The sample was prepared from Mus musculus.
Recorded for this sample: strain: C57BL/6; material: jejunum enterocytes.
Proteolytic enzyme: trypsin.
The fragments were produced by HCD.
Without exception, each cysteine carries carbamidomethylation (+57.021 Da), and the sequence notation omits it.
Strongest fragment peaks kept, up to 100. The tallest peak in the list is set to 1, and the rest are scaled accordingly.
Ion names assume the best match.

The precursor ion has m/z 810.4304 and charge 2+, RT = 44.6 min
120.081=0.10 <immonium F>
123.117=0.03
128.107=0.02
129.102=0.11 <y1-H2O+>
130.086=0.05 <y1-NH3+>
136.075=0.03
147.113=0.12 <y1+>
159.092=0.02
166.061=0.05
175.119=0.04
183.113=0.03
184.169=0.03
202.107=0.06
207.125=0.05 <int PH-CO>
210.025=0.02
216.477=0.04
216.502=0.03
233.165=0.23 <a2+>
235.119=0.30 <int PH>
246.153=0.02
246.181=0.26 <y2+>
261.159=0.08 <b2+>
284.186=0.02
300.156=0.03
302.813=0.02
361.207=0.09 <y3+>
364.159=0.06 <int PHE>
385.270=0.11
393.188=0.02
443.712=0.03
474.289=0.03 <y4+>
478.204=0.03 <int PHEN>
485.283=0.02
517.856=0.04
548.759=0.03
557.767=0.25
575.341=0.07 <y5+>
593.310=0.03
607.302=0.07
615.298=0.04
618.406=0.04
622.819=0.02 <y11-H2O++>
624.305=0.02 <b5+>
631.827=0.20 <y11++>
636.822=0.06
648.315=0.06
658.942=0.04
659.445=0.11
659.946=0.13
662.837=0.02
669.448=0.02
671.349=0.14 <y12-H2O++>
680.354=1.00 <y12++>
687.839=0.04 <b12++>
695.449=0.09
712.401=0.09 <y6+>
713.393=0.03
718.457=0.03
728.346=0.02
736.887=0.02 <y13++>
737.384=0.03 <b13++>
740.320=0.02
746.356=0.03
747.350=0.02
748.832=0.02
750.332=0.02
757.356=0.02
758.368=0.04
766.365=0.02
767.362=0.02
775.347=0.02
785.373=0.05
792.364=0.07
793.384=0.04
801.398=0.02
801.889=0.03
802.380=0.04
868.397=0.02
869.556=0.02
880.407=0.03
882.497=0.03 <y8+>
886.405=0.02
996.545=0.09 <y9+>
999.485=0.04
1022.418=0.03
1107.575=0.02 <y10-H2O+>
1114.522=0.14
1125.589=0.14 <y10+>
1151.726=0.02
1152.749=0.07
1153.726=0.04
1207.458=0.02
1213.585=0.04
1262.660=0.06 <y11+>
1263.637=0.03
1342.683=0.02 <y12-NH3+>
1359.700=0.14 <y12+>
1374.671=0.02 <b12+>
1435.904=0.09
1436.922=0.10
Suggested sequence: FIPHENGIHTIDVK 99%
Mods: none | Elemental formula: C74H114N20O21 | Explained intensity: 55% | Bonds covered: 12 of 13 | Protein: Filamin-B (Flnb, Q80X90) | Location: 2347-2360 | Observed mass: 1618.846 Da